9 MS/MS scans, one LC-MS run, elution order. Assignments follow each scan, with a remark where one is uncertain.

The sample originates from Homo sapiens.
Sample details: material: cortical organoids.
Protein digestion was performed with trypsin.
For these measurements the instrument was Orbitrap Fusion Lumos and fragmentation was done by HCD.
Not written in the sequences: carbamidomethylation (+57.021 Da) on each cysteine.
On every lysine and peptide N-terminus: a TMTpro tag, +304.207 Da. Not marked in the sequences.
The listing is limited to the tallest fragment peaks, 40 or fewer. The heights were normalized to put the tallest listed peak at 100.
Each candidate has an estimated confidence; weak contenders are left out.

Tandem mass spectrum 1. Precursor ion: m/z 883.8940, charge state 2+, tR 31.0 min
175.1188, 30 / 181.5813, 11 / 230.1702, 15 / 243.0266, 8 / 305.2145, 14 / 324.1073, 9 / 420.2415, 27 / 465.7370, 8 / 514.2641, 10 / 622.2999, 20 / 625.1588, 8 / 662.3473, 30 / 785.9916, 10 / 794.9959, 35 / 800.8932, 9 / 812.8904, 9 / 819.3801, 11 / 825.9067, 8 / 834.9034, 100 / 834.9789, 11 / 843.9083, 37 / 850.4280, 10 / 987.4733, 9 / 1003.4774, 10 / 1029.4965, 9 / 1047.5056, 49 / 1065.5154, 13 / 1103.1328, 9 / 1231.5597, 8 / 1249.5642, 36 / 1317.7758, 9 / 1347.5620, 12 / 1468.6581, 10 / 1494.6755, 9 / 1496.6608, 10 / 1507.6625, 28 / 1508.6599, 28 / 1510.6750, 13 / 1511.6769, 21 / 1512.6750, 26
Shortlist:
1) DSDAGS(ph)STPTTSTR 0.85
2) something else 0.15
Peak annotations: 175.1188 = y1 | 662.3473 = y6 | 850.4280 = y8 | 420.2415 = b1 | 622.2999 = b3 | 1047.5056 = y11-H3PO4 | 1249.5642 = y13-H3PO4 | 819.3801 = b6-H3PO4 | 1494.6755 = b13-H3PO4 | 834.9034 = prec-H3PO4²⁺ | 305.2145 = tag ion

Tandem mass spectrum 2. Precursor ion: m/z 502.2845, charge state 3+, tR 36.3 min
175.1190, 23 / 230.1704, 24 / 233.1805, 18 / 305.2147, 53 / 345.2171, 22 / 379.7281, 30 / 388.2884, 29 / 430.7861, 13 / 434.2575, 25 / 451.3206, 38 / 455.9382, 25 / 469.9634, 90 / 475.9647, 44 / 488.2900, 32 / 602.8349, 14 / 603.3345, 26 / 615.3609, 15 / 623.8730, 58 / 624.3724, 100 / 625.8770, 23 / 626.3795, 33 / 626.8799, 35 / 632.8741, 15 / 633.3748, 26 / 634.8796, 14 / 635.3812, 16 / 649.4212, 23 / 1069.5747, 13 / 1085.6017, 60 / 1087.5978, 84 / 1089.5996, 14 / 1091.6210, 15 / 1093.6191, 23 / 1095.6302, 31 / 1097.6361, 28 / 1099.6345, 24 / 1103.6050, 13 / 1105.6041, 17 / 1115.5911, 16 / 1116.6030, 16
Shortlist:
1) EVRS(ph)PTK 0.90
Peak annotations: 451.3206 = y1 | 649.4212 = y3 | 434.2575 = b1 | 345.2171 = b3²⁺ | 379.7281 = b4-H3PO4²⁺ | 305.2147 = tag ion

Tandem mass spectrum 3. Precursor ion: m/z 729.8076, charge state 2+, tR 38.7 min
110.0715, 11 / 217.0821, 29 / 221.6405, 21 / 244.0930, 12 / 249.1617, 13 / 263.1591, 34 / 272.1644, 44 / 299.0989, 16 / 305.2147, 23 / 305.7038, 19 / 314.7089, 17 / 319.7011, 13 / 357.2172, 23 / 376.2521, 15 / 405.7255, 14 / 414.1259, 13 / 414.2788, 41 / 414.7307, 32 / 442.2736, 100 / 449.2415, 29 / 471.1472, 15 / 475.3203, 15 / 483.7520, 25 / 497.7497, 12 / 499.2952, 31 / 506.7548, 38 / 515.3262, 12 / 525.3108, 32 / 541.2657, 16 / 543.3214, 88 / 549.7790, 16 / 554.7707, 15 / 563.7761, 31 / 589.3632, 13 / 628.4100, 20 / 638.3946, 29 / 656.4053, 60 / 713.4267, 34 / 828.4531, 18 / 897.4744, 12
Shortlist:
1) HTLGDS(ph)DNES 0.99
Peak annotations: 442.2736 = b1 | 543.3214 = b2 | 656.4053 = b3 | 713.4267 = b4 | 828.4531 = b5 | 414.7307 = b5²⁺ | 217.0821 = y2-H2O | 525.3108 = b2-H2O | 638.3946 = b3-H2O | 405.7255 = b5-H2O²⁺ | 897.4744 = b6-H3PO4 | 449.2415 = b6-H3PO4²⁺ | 506.7548 = b7-H3PO4²⁺ | 563.7761 = b8-H3PO4²⁺ | 414.2788 = a1 | 515.3262 = a2 | 628.4100 = a3 | 244.0930 = internal-NE | 110.0715 = Imm-H | 305.2147 = tag ion

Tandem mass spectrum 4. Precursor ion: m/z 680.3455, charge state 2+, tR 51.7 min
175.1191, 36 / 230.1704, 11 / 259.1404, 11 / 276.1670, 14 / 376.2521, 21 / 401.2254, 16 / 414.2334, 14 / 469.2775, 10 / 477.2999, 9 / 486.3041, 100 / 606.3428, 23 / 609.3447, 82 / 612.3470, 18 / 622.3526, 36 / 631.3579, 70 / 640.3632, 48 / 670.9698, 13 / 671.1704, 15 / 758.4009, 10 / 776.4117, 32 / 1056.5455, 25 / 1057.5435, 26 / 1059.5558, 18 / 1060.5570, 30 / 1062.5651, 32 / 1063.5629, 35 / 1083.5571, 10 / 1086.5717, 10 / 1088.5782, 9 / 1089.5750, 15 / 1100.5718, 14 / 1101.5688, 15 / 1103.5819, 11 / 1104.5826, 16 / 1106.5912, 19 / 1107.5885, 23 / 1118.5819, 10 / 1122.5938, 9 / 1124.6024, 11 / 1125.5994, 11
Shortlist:
1) ATETS(ph)PLTR 0.90
2) ATET(ph)SPLTR 0.10
Localization is not certain.
Peak annotations for the first candidate: 175.1191 = y1 | 276.1670 = y2 | 486.3041 = y4 | 376.2521 = b1 | 477.2999 = b2 | 606.3428 = b3 | 259.1404 = y2-NH3 | 469.2775 = y4-NH3 | 776.4117 = b5-H3PO4 | 631.3579 = prec-H3PO4²⁺

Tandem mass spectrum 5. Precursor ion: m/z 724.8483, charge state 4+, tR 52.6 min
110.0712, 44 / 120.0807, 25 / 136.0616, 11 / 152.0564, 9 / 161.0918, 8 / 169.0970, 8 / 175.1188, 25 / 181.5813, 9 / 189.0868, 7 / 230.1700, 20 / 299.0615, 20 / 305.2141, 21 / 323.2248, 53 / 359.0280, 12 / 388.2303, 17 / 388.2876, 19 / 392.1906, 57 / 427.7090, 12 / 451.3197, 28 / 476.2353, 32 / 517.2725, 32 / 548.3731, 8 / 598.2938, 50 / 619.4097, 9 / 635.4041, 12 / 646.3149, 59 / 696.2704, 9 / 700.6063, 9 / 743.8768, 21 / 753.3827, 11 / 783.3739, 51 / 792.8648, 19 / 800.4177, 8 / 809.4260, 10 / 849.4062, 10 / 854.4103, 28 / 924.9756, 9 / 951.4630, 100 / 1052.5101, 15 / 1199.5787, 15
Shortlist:
1) T(ph)SSPRSPPSSSEIFTPAHEENVR 0.35
2) TSSPRS(ph)PPSSSEIFTPAHEENVR 0.15
3) TSS(ph)PRSPPSSSEIFTPAHEENVR 0.15
4) TS(ph)SPRSPPSSSEIFTPAHEENVR 0.10
5) something else 0.25
Localization is not certain.
Peak annotations for the first candidate: 175.1188 = y1 | 388.2303 = y3 | 517.2725 = y4 | 646.3149 = y5 | 783.3739 = y6 | 392.1906 = y6²⁺ | 854.4103 = y7 | 427.7090 = y7²⁺ | 951.4630 = y8 | 476.2353 = y8²⁺ | 1052.5101 = y9 | 1199.5787 = y10 | 792.8648 = b12²⁺ | 849.4062 = b13²⁺ | 743.8768 = b12-H3PO4²⁺ | 800.4177 = b13-H3PO4²⁺ | 169.0970 = internal-PA | 110.0712 = Imm-H | 120.0807 = Imm-F | 305.2141 = tag ion

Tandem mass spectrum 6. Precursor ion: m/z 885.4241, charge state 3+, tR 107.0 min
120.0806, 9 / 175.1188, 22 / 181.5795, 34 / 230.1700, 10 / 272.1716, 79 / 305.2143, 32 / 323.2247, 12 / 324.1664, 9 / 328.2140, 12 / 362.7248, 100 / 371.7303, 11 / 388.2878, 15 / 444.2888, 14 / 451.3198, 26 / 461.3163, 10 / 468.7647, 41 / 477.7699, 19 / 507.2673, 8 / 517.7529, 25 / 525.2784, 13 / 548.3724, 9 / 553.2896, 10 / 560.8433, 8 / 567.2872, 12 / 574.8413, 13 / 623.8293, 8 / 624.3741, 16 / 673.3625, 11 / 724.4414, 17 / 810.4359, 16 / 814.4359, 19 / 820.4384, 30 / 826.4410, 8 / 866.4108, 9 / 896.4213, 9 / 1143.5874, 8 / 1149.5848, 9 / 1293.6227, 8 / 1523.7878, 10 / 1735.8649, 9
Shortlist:
1) RPPS(ph)PDVIVLSDNEQPSS(ph)PR 0.90
2) RPPS(ph)PDVIVLSDNEQPS(ph)SPR 0.10
Localization is not certain.
Peak annotations for the first candidate: 175.1188 = y1 | 272.1716 = y2 | 461.3163 = b1 | 328.2140 = b3²⁺ | 517.7529 = b6²⁺ | 567.2872 = b7²⁺ | 623.8293 = b8²⁺ | 673.3625 = b9²⁺ | 525.2784 = y5-H3PO4 | 896.4213 = y8-H3PO4 | 724.4414 = b4-H3PO4 | 362.7248 = b4-H3PO4²⁺ | 468.7647 = b6-H3PO4²⁺ | 574.8413 = b8-H3PO4²⁺ | 624.3741 = b9-H3PO4²⁺ | 305.2143 = tag ion

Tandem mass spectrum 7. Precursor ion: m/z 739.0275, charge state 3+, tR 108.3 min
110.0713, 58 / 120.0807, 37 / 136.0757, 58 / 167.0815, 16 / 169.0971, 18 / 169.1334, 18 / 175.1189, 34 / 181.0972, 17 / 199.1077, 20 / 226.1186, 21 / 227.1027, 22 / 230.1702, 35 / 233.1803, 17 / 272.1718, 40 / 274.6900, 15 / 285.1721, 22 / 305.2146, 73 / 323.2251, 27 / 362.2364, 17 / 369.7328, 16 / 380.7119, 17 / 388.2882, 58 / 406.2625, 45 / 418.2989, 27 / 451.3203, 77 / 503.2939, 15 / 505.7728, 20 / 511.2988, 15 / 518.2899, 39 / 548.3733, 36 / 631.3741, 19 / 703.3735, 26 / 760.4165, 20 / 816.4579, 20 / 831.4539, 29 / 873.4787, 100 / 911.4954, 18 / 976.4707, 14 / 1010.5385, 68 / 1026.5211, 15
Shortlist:
1) GSS(ph)PESYIHGIAESQLR 0.75
2) GS(ph)SPESYIHGIAESQLR 0.15
3) GSSPES(ph)YIHGIAESQLR 0.05
Localization is not certain.
Peak annotations for the first candidate: 175.1189 = y1 | 503.2939 = y4 | 703.3735 = y6 | 816.4579 = y7 | 873.4787 = y8 | 1010.5385 = y9 | 505.7728 = y9²⁺ | 362.2364 = b1 | 518.2899 = b3-H3PO4 | 110.0713 = Imm-H | 136.0757 = Imm-Y | 305.2146 = tag ion

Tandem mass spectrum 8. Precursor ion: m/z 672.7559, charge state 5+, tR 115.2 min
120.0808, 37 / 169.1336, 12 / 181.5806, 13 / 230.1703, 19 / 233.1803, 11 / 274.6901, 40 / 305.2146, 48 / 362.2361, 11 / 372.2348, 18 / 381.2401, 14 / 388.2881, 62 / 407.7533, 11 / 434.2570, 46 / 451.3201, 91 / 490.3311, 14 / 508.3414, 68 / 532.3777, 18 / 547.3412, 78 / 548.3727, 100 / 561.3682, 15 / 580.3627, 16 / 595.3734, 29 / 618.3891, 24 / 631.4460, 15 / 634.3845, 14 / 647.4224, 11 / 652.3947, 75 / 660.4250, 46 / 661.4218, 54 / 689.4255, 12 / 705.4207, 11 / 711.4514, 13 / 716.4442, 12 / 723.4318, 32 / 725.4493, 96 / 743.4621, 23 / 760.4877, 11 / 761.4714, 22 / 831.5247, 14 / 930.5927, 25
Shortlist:
1) EILTAGKQPSSDSEFSAS(ph)LAGSGK 0.20
2) EILTAGKQPSSDS(ph)EFSASLAGSGK 0.15
3) EILTAGKQPSS(ph)DSEFSASLAGSGK 0.15
4) EILTAGKQPS(ph)SDSEFSASLAGSGK 0.15
5) something else 0.35
Localization is not certain.
Peak annotations for the first candidate: 451.3201 = y1 | 508.3414 = y2 | 595.3734 = y3 | 652.3947 = y4 | 723.4318 = y5 | 434.2570 = b1 | 547.3412 = b2 | 660.4250 = b3 | 761.4714 = b4 | 661.4218 = b7²⁺ | 725.4493 = b8²⁺ | 490.3311 = y2-H2O | 634.3845 = y4-H2O | 705.4207 = y5-H2O | 743.4621 = b4-H2O | 716.4442 = b8-H2O²⁺ | 561.3682 = internal-KQ | 618.3891 = internal-GKQ | 689.4255 = internal-AGKQ | 120.0808 = Imm-F | 305.2146 = tag ion

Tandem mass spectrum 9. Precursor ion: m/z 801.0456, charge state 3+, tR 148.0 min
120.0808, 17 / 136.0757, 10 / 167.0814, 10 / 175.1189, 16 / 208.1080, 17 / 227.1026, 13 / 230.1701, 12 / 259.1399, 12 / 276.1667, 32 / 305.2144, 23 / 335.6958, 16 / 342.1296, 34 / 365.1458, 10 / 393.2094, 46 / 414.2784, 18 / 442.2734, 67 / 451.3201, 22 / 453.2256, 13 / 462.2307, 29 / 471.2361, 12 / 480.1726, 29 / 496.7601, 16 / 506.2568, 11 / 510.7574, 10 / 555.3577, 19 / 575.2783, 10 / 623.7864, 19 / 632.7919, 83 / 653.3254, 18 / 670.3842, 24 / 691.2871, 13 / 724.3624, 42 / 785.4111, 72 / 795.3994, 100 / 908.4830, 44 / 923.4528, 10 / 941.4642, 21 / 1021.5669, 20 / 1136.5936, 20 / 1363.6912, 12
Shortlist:
1) HIDDSS(ph)PEDLIAAFTETR 0.85
2) HIDDS(ph)SPEDLIAAFTETR 0.15
Localization is not certain.
Peak annotations for the first candidate: 175.1189 = y1 | 276.1667 = y2 | 506.2568 = y4 | 653.3254 = y5 | 724.3624 = y6 | 795.3994 = y7 | 908.4830 = y8 | 1021.5669 = y9 | 1136.5936 = y10 | 442.2734 = b1 | 555.3577 = b2 | 670.3842 = b3 | 335.6958 = b3²⁺ | 785.4111 = b4 | 393.2094 = b4²⁺ | 259.1399 = y2-NH3 | 941.4642 = b6-H3PO4 | 471.2361 = b6-H3PO4²⁺ | 414.2784 = a1 | 227.1026 = internal-PE | 342.1296 = internal-PED | 120.0808 = Imm-F | 305.2144 = tag ion